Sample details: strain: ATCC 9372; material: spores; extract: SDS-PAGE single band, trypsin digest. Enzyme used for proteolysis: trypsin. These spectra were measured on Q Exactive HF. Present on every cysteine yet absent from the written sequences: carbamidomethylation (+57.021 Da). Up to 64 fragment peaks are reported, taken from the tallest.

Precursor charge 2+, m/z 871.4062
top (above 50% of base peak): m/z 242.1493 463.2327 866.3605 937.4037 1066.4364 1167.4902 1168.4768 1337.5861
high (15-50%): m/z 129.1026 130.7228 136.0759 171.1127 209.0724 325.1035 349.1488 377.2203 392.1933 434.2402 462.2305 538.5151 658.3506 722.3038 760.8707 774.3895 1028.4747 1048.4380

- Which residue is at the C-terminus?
  That is lysine (K).

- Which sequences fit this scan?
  {"IGAYGLTEAGSGSDAGGMK": "99%"}

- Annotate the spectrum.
  y1-H2O (129.1026) | Y immonium (136.0759) | b2 (171.1127) | b3 (242.1493) | int(GAYG) (349.1488) | y4 (392.1933) | b5 (462.2305) | y5 (463.2327) | b7-H2O (658.3506) | y8 (722.3038) | y10 (866.3605) | y11 (937.4037) | y12-H2O (1048.4380) | y12 (1066.4364) | y13 (1167.4902) | y15 (1337.5861)

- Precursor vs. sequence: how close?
  Since the calculated m/z is 871.4067, the error works out to -0.6 ppm.

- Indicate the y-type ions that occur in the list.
  y4, y5, y8, y10, y11, y12, y13 and y15.

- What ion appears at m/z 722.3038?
  You are looking at y8 at m/z 722.3038, which corresponds to the last 8 residues (GSDAGGMK), charge 1+.